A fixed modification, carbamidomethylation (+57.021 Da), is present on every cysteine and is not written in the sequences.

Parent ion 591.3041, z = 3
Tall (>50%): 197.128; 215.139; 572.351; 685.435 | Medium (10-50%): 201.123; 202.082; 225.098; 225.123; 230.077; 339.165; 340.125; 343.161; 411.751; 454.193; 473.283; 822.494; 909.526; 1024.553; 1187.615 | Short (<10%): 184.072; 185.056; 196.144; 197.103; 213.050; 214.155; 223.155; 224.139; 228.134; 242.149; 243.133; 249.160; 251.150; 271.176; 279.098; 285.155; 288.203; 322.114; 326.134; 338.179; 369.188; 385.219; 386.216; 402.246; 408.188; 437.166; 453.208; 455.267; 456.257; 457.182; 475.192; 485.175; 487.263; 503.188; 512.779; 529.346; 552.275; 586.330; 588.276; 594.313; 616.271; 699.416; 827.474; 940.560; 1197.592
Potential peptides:
* EINDLYDSHIVANLR	99%
Modified residues: none
Monoisotopic mass: 1770.8901 Da
Intensity explained: 74%
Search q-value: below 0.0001
Protein: Uncharacterized protein (LMXM_27_1220, E9AZ25)
Location: 326-340
Neutral mass: 1770.890 Da
Explained peaks:
197.103,int(SH-CO)
202.082,int(ND-CO)
215.139,a2
223.155,int(HI-CO)
225.098,int(SH)
225.123,b2-H2O
228.134,int(IN)
230.077,int(ND)
243.133,b2
251.150,int(HI)
271.176,y2-NH3
279.098,int(YD)
285.155,int(VAN)
288.203,y2
322.114,int(DSH-H2O)
339.165,b3-H2O
340.125,int(DSH)
343.161,int(IND)
385.219,y3-NH3
402.246,y3
411.751,y7++
453.208,int(DSHI)
454.193,b4-H2O
455.267,y8++
456.257,y4-NH3
473.283,y4
503.188,int(YDSH)
512.779,y9++
572.351,y5
594.313,y10++
685.435,y6
822.494,y7
909.526,y8
1024.553,y9
1187.615,y10

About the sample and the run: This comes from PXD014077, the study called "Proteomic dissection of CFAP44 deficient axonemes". Sample source (organism): Leishmania mexicana MHOM/GT/2001/U1103. Sample details: strain: MHOM/GT/2001/U1103 Cas9 T7; material: flagellar skeletons (axonemes) of promastigotes; genotype: parental (Cas9 T7); extract: detergent- and salt-insoluble flagellar skeleton fraction. enzyme=trypsin. Recorded with HCD fragmentation (instrument: Q Exactive).